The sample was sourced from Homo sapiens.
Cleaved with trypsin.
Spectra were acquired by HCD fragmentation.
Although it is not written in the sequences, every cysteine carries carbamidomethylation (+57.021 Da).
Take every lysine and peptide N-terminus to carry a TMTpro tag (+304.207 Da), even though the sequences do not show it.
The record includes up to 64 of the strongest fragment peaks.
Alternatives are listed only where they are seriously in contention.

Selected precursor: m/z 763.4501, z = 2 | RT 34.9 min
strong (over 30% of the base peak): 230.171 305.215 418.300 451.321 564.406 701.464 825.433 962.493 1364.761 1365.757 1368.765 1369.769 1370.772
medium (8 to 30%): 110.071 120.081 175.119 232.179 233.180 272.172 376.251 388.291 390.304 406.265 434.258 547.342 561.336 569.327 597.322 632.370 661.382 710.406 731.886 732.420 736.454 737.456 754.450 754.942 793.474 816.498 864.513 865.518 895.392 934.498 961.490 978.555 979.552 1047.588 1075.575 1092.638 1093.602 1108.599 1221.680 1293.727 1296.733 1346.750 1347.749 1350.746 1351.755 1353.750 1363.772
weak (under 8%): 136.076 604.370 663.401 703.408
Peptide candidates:
1) EYIDHLK	99%
Mods: only the fixed ones; Chemical formula: C58[13C]14H114N12[15N]4O19; Theoretical neutral mass: 1524.8797 Da; Protein match: SURP and G-patch domain-containing protein 2 (SUGP2, Q8IX01); Position in protein: 526-532; Precursor neutral mass: 1524.886 Da
Fragment matches: 110.071 imm. H; 136.076 imm. Y; 305.215 whole tag; 406.265 a1; 434.258 b1; 451.321 y1; 564.406 y2; 569.327 a2; 597.322 b2; 701.464 y3; 710.406 b3; 754.450 p-H2O++; 754.942 p-NH3++; 816.498 y4; 825.433 b4; 934.498 a5; 962.493 b5; 1047.588 a6; 1075.575 b6; 1092.638 y6
Probably mixed in: LENAGGDLK, 2+, precursor 762.95. Ions: 547.342 b2; 661.382 b3; 732.420 b4; 736.454 y4; 793.474 y5; 864.513 y6; 961.490 b7; 978.555 y7